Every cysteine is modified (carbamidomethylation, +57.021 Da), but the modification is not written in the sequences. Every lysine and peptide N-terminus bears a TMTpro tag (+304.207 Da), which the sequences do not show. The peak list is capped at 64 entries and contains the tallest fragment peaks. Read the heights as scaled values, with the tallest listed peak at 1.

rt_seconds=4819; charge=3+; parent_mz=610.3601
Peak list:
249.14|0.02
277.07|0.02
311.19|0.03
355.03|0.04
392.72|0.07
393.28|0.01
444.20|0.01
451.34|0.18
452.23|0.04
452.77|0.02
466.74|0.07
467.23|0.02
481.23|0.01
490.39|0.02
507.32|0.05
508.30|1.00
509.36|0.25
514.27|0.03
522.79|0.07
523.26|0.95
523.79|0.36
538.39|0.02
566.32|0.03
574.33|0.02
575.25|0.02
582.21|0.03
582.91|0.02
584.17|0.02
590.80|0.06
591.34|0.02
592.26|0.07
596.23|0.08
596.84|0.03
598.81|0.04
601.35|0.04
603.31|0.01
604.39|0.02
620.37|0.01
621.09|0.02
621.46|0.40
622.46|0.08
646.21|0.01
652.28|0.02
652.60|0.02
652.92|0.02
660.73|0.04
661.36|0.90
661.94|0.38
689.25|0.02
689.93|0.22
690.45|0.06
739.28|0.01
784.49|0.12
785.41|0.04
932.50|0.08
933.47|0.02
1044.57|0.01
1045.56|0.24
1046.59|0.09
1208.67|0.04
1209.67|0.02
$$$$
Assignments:
311.19	y3²⁺
392.72	y4²⁺
451.34	y1
452.23	y1 13C
466.74	b6²⁺
508.30	y2
509.36	y2 13C
514.27	b7-H2O²⁺
523.26	b7²⁺
574.33	b3
596.23	b8-H2O²⁺ or b8-NH3²⁺
621.46	y3
622.46	y3 13C
661.36	b9²⁺
689.93	b10²⁺
784.49	y4
785.41	y4 13C
932.50	b6
933.47	b6 13C
1045.56	b7
1046.59	b7 13C
1208.67	b8
1209.67	b8 13C
Leading candidate: VGLEDNLYLGK, 99%
Modifications: only the fixed ones; Calculated mass: 1828.0591 Da; Mass error: -0.4 ppm; Intensity explained: 74%; Cleavages seen: 6 of 10; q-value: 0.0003; Species: Streptomyces formicae

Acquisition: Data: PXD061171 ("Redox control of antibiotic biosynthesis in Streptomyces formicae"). Organism(s): Streptomyces formicae. Conditions of this sample: material: whole-cell biomass; medium: SFM agar; time: 5 days growth. Enzymatic digestion was performed using trypsin. The instrument in this experiment was Orbitrap Eclipse; ions were fragmented by CID. Low-resolution MS/MS; allow 0.5 m/z on fragment masses.